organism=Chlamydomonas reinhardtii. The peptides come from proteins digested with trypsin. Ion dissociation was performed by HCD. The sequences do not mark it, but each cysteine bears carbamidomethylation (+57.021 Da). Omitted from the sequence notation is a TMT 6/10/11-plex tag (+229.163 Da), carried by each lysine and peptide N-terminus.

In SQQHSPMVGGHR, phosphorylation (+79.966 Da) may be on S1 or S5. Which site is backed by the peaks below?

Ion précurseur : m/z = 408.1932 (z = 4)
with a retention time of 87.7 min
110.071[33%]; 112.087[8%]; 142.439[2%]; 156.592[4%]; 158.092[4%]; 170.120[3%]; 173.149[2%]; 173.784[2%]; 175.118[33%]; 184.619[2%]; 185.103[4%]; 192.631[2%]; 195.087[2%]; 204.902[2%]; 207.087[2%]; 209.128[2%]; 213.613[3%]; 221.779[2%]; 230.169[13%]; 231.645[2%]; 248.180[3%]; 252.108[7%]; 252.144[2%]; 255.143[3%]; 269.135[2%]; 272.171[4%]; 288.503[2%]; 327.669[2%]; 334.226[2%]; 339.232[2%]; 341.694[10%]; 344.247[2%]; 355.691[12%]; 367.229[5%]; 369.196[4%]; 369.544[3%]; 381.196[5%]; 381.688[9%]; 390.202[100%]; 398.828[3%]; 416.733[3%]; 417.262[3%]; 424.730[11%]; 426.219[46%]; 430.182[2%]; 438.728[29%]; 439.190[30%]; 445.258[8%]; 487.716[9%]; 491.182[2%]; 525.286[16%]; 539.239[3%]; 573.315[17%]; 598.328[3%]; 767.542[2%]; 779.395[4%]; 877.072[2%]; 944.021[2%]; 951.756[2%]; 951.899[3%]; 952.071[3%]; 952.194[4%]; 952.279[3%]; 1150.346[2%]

Agreement with b4^2 at 355.691, b2 at 445.258 and b3 at 573.315 is found for S5 but not for S1. The residue carrying it is S5: SQQHS(+79.97)PMVGGHR.

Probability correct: 99%
Fragment annotation:
390.202,b5-98^2
426.219,y4
175.118,y1
110.071,H immonium
439.190,b5^2
438.728,b6-98^2
573.315,b3
525.286,y5
230.169,tag ion
355.691,b4^2
487.716,b6^2
445.258,b2
112.087,R-17 immonium
252.108,internal-GGH
369.196,y3
158.092,y1-17
156.592,y2^2
185.103,y3^2
779.395,b5-98
213.613,y4^2
417.262,a2
430.182,b5-18^2
195.087,internal-GH